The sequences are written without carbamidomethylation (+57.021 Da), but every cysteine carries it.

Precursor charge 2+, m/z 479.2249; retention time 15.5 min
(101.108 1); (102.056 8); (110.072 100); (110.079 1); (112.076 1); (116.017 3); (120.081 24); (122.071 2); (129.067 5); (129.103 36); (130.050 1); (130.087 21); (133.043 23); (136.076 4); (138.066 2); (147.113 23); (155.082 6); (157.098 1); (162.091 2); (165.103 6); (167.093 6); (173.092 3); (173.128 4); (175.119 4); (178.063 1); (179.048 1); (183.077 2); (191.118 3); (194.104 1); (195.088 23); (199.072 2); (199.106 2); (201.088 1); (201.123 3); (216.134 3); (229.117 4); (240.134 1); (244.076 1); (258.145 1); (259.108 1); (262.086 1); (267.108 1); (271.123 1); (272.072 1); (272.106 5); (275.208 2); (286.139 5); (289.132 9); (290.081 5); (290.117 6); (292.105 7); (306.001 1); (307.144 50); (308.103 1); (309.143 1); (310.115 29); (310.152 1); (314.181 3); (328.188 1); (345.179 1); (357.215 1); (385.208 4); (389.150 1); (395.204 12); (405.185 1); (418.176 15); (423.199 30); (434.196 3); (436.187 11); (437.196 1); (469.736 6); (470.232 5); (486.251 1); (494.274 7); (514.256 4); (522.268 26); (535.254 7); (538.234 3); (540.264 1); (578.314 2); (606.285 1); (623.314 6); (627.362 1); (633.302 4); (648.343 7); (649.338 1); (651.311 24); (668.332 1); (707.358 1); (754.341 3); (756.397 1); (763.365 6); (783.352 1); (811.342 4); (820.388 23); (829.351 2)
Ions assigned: 101.108: immonium K | 102.056: immonium E | 110.072: immonium H | 129.103: y_1-H2O+ | 130.087: y_1-NH3+ | 133.043: immonium C(cam) | 147.113: y_1+ | 167.093: a_2+ | 195.088: b_2+ | 201.123: int. DI-CO | 229.117: int. DI | 262.086: int. EC-CO | 272.072: int. EC-H2O | 286.139: int. GDI | 289.132: y_2-H2O+ | 290.081: int. EC | 290.117: y_2-NH3+ | 292.105: b_3-H2O+ | 307.144: y_2+ | 310.115: b_3+ | 328.188: int. DIV | 385.208: int. GDIV | 389.150: int. VEC | 395.204: a_4+ | 405.185: b_4-H2O+ | 418.176: y_3-H2O+ | 423.199: b_4+ | 436.187: y_3+ | 494.274: a_5+ | 522.268: b_5+ | 535.254: y_4+ | 623.314: a_6+ | 633.302: b_6-H2O+ | 648.343: y_5+ | 651.311: b_6+ | 763.365: y_6+ | 783.352: a_7+ | 811.342: b_7+ | 820.388: y_7+
Plausible peptides:
1) HGDIVECK [99%]
Chemical formula: C39H64N12O14S; Precursor error: -3.5 ppm; Intensity explained: 79%; Source protein: Isomerase/hydrolase (CD630_08400, Q18A35); Location: 275-282; Taxon: Clostridioides difficile; Observed mass: 956.435 Da; Residues whose order the peaks leave open: none

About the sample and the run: Derived from Clostridioides difficile 630. Sample details: strain: 630; material: spores; extract: total spore proteins, urea 8 M. Enzyme: trypsin. Peptides were fragmented with HCD and the spectra were recorded on Q Exactive HF.